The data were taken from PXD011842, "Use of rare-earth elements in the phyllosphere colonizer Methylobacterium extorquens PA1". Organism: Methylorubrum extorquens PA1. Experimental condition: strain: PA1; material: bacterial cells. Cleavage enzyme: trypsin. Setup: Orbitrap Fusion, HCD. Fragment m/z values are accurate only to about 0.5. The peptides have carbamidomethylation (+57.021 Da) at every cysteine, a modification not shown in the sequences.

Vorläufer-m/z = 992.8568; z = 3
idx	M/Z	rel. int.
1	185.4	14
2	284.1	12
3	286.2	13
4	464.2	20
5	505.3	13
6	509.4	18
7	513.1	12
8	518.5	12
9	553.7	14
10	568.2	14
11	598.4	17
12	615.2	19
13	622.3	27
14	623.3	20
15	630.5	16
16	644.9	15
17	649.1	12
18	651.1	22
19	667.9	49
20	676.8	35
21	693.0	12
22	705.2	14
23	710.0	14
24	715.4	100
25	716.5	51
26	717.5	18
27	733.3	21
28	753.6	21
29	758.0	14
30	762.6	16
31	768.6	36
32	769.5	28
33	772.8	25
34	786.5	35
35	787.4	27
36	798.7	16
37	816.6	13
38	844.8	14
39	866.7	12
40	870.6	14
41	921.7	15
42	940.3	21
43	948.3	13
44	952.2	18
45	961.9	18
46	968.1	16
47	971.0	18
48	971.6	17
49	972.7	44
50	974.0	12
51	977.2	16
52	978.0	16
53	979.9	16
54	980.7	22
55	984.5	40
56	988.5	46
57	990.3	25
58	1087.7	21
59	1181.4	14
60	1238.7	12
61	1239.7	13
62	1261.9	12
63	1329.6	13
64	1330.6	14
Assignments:
m/z 715.4: y7
m/z 786.5: y8 +A
m/z 971.6: y10 +GQ
m/z 977.2: y19²⁺
m/z 509.4: b6
m/z 622.3: b7 +L
m/z 1238.7: b13
m/z 733.3: b15²⁺ +LL
m/z 768.6: b16²⁺ +A
m/z 716.5: y7 13C
Peptide candidates:
1) AGAPLVLDGDDLTLLALELDGQAPASDAVR: 60%
Observed mass: 2975.549 Da